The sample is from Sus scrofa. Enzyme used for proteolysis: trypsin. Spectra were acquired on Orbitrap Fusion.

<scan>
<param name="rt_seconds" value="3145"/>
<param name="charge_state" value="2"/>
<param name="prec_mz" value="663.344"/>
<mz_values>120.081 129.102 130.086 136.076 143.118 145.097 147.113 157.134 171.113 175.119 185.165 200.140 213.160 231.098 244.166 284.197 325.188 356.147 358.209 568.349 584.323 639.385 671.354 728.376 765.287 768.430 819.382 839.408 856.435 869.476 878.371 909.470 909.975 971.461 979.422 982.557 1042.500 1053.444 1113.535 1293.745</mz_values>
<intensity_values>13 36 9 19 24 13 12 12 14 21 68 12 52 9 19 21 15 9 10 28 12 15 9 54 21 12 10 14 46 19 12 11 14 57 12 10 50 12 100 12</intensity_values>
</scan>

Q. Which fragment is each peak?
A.
175.119  y1 +R
584.323  y4 +YFV
671.354  y5 +S
728.376  y6 +G
856.435  y7 +Q
971.461  y8 +D
1042.500  y9 +A
1113.535  y10 +A
213.160  b2 +VL
284.197  b3 +A
839.408  y7-17
185.165  a2
120.081  F immonium
136.076  Y immonium

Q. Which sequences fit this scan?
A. VLAADQGSYFVR
Confidence: 99%

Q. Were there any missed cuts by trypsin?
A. None were missed.